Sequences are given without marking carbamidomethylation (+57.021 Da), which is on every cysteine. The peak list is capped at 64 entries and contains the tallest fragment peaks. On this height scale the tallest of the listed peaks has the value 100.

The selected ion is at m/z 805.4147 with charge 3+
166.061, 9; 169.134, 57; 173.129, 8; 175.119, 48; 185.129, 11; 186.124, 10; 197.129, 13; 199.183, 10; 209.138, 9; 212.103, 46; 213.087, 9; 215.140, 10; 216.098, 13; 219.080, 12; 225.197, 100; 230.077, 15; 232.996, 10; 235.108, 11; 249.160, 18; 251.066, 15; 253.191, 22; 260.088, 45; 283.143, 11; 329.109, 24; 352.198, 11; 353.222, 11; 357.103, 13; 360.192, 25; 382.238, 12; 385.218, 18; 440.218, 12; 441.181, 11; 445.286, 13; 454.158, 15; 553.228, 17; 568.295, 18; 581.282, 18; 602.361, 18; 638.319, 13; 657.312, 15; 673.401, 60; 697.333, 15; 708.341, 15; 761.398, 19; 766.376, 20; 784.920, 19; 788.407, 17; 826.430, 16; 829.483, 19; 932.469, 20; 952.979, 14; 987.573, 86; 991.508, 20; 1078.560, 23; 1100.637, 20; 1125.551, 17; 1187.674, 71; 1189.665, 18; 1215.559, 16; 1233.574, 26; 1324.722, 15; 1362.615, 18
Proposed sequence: SGDNPVYIWGHSLGTGVATNLVR at M+1 - 80% / SGDN(deam)PVYIWGHSLGTGVATNLVR - 10%
The extra dalton could be deamidation or an isotope peak.
Observed mass: 2413.222 Da (M+1 peak)
Ion assignments (top candidate): y1 at 175.119 | int. GTG at 216.098 | b3 at 260.088 | b4-NH3 at 357.103 | int. PVY at 360.192 | b5-NH3 at 454.158 | b6-NH3 at 553.228 | y5 at 602.361 | b12++ at 657.312 | y6 at 673.401 | y8 at 829.483 | y10 at 987.573 | y11 at 1100.637 | y12 at 1187.674 | y13 at 1324.722

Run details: Sample from Homo sapiens. Proteins were digested with trypsin. Acquired with HCD fragmentation.